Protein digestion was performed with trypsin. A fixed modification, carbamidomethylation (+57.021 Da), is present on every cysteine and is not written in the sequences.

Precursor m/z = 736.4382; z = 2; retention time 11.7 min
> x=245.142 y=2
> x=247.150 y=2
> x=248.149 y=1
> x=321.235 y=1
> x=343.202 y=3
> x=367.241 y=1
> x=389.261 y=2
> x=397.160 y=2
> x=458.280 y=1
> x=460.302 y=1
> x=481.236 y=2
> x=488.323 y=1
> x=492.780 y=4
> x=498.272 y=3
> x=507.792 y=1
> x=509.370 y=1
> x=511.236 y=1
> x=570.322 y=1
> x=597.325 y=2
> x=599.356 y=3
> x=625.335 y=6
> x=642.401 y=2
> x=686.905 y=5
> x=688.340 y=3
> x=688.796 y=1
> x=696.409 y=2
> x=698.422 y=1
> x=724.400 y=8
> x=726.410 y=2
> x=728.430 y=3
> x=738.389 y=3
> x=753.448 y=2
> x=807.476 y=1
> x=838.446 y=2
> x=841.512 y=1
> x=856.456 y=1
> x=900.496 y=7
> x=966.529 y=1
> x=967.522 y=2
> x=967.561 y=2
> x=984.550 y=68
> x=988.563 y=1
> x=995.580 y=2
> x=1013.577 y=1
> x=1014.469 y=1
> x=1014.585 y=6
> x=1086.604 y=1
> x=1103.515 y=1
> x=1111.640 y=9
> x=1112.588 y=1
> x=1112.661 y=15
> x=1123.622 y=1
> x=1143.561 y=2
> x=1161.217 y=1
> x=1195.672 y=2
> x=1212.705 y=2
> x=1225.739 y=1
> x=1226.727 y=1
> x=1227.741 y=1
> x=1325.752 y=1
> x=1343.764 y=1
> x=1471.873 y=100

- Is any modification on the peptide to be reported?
  None to report.

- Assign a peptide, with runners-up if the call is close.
  VFIKPGSGNIVVNK - 99%

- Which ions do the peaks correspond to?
  1471.87 is parent; 984.55 is y10; 1112.66 is b11; 900.50 is b9; 686.91 is y13^2; 492.78 is y10^2; 343.20 is y3-NH3; 642.40 is b6; 995.58 is b10-H2O; 726.41 is y7-NH3; 967.52 is y10-NH3; 488.32 is b4; 1013.58 is b10; 966.53 is y10-H2O; 1325.75 is b13; 1225.74 is y12

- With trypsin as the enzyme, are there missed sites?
  Missed cleavages: none.